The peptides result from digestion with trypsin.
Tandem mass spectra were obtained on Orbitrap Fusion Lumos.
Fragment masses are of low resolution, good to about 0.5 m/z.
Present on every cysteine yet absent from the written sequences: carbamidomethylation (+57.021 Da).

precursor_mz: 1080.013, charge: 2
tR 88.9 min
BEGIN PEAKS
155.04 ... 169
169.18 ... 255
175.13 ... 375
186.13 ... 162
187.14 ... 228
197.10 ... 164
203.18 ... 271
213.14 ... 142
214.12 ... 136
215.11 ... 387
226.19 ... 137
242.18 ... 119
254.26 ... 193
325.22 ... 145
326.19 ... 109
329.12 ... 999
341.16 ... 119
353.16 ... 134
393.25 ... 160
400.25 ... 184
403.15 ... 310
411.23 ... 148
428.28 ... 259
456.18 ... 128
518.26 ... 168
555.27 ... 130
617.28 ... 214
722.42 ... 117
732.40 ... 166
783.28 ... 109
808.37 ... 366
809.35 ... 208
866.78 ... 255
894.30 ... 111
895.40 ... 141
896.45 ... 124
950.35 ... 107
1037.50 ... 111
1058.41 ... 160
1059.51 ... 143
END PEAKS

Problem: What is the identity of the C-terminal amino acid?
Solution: That is arginine (R).

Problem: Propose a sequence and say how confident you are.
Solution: MAIGPVVDNGFYYDVDLDR
Estimated confidence: firm
Alternatives: none found

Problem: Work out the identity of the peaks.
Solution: y1 or a2 175.13, b2 203.18, y3 403.15, y4 518.26, y5 617.28, y6 732.40, b8 783.28, y7 895.40, y8 1058.41

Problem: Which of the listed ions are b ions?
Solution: b2 and b8.

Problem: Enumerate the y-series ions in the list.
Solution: y3, y4, y5, y6, y7 and y8.